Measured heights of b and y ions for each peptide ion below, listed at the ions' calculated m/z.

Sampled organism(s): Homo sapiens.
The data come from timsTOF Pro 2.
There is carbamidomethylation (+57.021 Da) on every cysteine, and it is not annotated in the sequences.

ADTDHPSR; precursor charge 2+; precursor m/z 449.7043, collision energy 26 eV
(496.263 999) y4,
(712.337 973) y6,
(359.204 948) y3,
(540.205 346) b5,
(611.290 282) y5,
(827.364 269) y7

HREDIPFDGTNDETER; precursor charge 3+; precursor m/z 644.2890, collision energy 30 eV
(505.738 999) b8++,
(269.622 835) b4++,
(640.773 649) y11++,
(534.249 564) b9++,
(538.237 531) b4,
(651.321 451) b5,
(326.164 406) b5++,
(374.690 406) b6++,
(592.247 390) y10++,
(763.322 339) y6,
(819.350 322) y14++,
(1036.418 322) y9,
(584.773 271) b10++,
(518.713 243) y9++,
(697.315 237) y12++,
(649.279 209) y5,
(461.199 192) y8++,
(534.252 186) y4,
(699.308 181) b12++,
(641.794 175) b11++,
(895.442 152) b7,
(405.209 135) y3,
(921.391 135) y8,
(1183.486 135) y10,
(294.167 130) b2,
(864.369 113) y7,
(448.225 85) b7++,
(763.829 62) b13++

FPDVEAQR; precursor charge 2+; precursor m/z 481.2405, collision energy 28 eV
(360.155 999) b3,
(602.326 938) y5,
(717.353 738) y6,
(814.405 492) y7,
(503.257 353) y4,
(459.224 338) b4

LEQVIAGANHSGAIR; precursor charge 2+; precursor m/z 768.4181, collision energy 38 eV
(503.294 999) y5,
(953.491 948) y10,
(371.193 914) b3,
(470.261 796) b4,
(825.433 711) y8,
(882.454 711) y9,
(243.134 593) b2,
(1066.575 559) y11,
(654.382 542) b6,
(583.345 406) b5,
(1165.644 372) y12,
(754.395 356) y7,
(416.262 220) y4,
(782.441 169) b8

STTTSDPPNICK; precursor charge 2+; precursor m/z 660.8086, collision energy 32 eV
(728.376 999) y6,
(307.143 632) y2,
(930.435 597) y8,
(593.241 562) b6,
(843.403 528) y7,
(1031.483 287) y9,
(1132.530 126) y10,
(631.323 115) y5

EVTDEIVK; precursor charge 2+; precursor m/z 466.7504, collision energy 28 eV
(704.383 999) y6,
(603.335 529) y5,
(246.181 214) y2,
(359.265 172) y3,
(488.308 167) y4,
(803.451 88) y7,
(445.193 73) b4,
(574.235 73) b5,
(330.166 66) b3,
(229.118 58) b2

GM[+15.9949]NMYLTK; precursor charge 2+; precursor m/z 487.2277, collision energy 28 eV
(769.391 999) y6,
(248.160 619) y2,
(524.308 417) y4,
(205.064 386) b2,
(361.245 329) y3,
(319.107 209) b3,
(726.295 171) b6,
(450.148 164) b4,
(655.348 164) y5,
(613.211 139) b5

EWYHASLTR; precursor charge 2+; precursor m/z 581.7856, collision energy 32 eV
(547.320 999) y5,
(684.379 705) y6,
(476.283 319) y4,
(687.289 261) b5,
(316.129 222) b2,
(276.167 161) y2,
(847.442 161) y7,
(616.251 129) b4,
(774.321 125) b6,
(389.251 104) y3,
(479.193 72) b3,
(988.452 36) b8

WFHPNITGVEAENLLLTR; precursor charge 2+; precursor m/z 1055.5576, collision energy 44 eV
(471.214 999) b3,
(1181.574 248) b10,
(1058.584 205) y9,
(1214.674 192) y11,
(568.267 149) b4,
(953.463 149) b8,
(682.310 143) b5,
(929.541 143) y8,
(795.394 136) b6,
(389.251 68) y3

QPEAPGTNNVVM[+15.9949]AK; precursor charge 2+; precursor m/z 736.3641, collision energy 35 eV
(365.185 999) y3,
(1046.530 706) y10,
(1117.567 620) y11,
(426.198 551) b4,
(677.365 551) y6,
(464.254 431) y4,
(791.408 190) y7

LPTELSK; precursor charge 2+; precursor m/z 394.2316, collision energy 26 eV
(577.319 999) y5,
(674.372 854) y6,
(441.234 384) b4,
(234.145 198) y2,
(347.229 160) y3,
(476.271 153) y4

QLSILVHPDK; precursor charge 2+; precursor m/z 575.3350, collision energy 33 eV
(359.193 999) y3,
(496.251 546) y4,
(908.520 509) y8,
(708.404 468) y6,
(595.320 355) y5,
(821.488 224) y7,
(329.182 144) b3,
(262.140 108) y2,
(654.419 105) b6,
(1021.604 81) y9,
(791.477 76) b7,
(242.150 73) b2,
(555.350 65) b5,
(442.266 48) b4

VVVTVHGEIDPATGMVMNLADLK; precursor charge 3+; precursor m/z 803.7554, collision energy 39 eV
(673.388 999) y6,
(1049.563 953) b10,
(804.428 922) y7,
(680.852 645) y13++,
(525.285 622) b10++,
(375.224 599) y3,
(635.388 577) b6,
(446.261 553) y4,
(559.345 538) y5,
(609.330 476) b12++,
(659.854 446) b13++,
(498.329 423) b5,
(1106.061 407) y21++,
(903.497 377) y8,
(467.771 369) b9++,
(596.807 353) y11++,
(1091.559 353) y10,
(794.907 330) y15++,
(399.260 307) b4,
(956.469 300) y18++,
(803.419 254) b16++,
(753.885 246) b15++,
(1192.606 246) y11,
(452.252 238) y8++,
(573.811 230) b11++,
(298.213 223) b3,
(692.409 215) b7,
(1217.652 215) b12,
(688.364 192) b14++,
(821.452 192) b8,
(982.503 192) b19++,
(934.536 184) b9,
(260.197 177) y2,
(1034.537 177) y9,
(1075.535 108) b21++,
(1263.644 85) y12,
(517.772 77) y9++

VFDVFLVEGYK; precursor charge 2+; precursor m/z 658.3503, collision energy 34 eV
(362.171 999) b3,
(708.393 884) y6,
(247.144 819) b2,
(595.309 802) y5,
(855.461 802) y7,
(461.239 737) b4,
(1069.556 737) y9,
(496.240 720) y4,
(367.198 704) y3,
(1216.625 655) y10,
(310.176 622) y2,
(721.392 344) b6,
(954.529 197) y8,
(608.308 164) b5